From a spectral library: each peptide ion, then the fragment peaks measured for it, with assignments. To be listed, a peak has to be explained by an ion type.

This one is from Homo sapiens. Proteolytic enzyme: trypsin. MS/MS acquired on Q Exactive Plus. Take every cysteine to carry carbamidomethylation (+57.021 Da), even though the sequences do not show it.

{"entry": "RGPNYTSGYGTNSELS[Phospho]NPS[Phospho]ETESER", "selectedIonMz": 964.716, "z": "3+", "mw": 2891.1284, "mzs": [127.086, 155.081, 175.119, 202.083, 212.103, 269.124, 391.194, 425.224, 458.702, 498.688, 507.692, 520.237, 588.283, 621.281, 669.298, 678.299, 689.335, 750.322, 776.369, 819.345, 833.390, 916.400, 968.452, 996.456, 1030.451, 1053.469, 1154.516, 1268.562, 1310.513, 1484.625], "intensities": [26, 24, 129, 25, 23, 32, 164, 73, 87, 69, 225, 93, 72, 206, 43, 100, 118, 83, 113, 105, 158, 1000, 110, 290, 94, 142, 172, 202, 46, 202], "annotation": ["int(GP-CO)", "int(GP)", "y1+", "int(NS)", "int(PN)", "int(GPN)", "y3+", "b4+", "y8-H3PO4++", "y8-H2O++", "y8++", "y4+", "b5+", "y5+", "b13-H2O++", "b13++", "b6+", "y6+", "b7+", "y7-H3PO4+", "b8+", "y8-H3PO4+", "a9+", "b9+", "y9-H3PO4+", "b10+", "b11+", "b12+", "y11-H3PO4+", "b14+"]}
ID confidence: 98%